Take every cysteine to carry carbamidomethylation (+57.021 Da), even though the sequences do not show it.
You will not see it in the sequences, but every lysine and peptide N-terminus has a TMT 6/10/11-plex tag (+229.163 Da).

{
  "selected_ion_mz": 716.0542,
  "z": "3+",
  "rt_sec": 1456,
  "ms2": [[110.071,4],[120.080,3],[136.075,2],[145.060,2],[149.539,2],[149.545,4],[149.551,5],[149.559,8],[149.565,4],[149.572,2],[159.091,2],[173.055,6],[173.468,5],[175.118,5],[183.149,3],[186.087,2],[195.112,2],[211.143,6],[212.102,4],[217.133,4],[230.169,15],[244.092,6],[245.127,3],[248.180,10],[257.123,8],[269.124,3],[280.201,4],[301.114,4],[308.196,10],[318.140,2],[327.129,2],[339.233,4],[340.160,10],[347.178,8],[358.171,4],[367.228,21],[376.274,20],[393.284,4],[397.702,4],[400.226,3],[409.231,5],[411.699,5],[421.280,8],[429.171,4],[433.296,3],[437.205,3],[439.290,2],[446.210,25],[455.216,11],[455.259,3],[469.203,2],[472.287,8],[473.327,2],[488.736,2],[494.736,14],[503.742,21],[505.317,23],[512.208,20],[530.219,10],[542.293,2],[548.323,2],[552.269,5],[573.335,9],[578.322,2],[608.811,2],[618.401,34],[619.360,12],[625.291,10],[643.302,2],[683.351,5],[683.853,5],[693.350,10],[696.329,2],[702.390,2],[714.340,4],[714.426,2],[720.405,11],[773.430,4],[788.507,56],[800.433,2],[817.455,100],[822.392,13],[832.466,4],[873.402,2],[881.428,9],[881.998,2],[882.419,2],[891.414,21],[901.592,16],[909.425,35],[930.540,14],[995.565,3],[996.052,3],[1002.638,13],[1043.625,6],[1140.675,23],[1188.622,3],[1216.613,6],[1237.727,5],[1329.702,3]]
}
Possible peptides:
- HPNDESPPLLPFTPTVR (very high, 99%)
Molecular formula: C95[13C]4H153N24[15N]O28
Theoretical neutral mass: 2145.1421 Da
Explained intensity: 56%
Bond coverage: 13 of 16
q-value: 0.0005
Species: Chaetomium thermophilum
Residues whose order the peaks leave open: P2-N3, P14-V16
Fragment annotation:
175.12	y1
472.29	y4
573.34	y5
720.41	y6
817.46	y7
409.23	y7 2+
930.54	y8
1043.63	y9
1140.68	y10
1237.73	y11
367.23	b1
578.32	b3
693.35	b4
347.18	b4 2+
822.39	b5
411.70	b5 2+
909.43	b6
455.22	b6 2+
503.74	b7 2+
552.27	b8 2+
1216.61	b9
608.81	b9 2+
1329.70	b10
455.26	y4-NH3
702.39	y6-H2O
800.43	y7-NH3
400.23	y7-H2O 2+
891.41	b6-H2O
446.21	b6-H2O 2+
494.74	b7-H2O 2+
339.23	a1
881.43	a6
1188.62	a9
183.15	internal-PL-CO
195.11	internal-PP
211.14	internal-PL
212.10	internal-PN
217.13	internal-PF-CO
245.13	internal-PF
308.20	internal-PPL
327.13	internal-PND
421.28	internal-PPLL
110.07	imm H
120.08	imm F
230.17	tag ion

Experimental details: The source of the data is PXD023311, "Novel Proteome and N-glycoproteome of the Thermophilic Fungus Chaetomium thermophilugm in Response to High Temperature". Organism: Thermochaetoides thermophila. Sample conditions: strain: CGMCC 3.17990; material: mycelium; medium: CCM medium; time: 3 days growth; temperature: 30, 50 and 55 °C mixed in one TMT set; fraction: 5. Digestion: trypsin. The spectra come from Q Exactive Plus, and fragmentation was by HCD.